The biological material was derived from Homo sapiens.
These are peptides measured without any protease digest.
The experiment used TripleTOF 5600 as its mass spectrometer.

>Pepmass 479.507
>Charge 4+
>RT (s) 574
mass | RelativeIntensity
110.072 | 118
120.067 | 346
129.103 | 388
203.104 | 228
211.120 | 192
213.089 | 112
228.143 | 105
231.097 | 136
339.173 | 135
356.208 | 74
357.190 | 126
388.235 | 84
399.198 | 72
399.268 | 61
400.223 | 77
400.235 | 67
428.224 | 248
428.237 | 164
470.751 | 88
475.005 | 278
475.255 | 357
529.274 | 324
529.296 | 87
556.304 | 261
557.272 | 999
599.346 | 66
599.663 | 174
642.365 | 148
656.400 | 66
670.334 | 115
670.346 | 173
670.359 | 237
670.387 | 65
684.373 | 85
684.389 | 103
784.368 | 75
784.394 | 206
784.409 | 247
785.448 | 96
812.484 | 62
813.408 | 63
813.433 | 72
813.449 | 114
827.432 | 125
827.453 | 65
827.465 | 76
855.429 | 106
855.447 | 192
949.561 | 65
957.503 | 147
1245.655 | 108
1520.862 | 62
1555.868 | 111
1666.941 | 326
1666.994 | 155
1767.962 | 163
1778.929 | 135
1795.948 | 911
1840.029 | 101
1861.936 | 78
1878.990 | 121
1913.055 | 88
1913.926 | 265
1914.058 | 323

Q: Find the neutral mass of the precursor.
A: That works out to 1913.999 Da: (m/z − 1.00728) × 4.

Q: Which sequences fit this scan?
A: AREAELNAKAQRLSQET - 99%

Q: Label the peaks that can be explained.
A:
120.07,y1
211.12,b2-NH3
228.14,b2
231.10,y2-H2O
339.17,b3-H2O
357.19,b3
428.22,b4
475.01,precursor-H2O++++
475.26,precursor-NH3++++
529.27,a5
556.30,b15+++
557.27,b5
670.35,b6
784.39,b7
827.43,a8
855.43,b8
1245.66,y11
1778.93,b16-NH3
1795.95,b16

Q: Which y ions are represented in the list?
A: y1 and y11.

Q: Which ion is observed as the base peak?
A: m/z 557.272 corresponds to b5, i.e. the first 5 residues (AREAE), charge 1+.

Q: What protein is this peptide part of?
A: Nucleobindin-1 (NUCB1, Q02818), residues 356 to 372.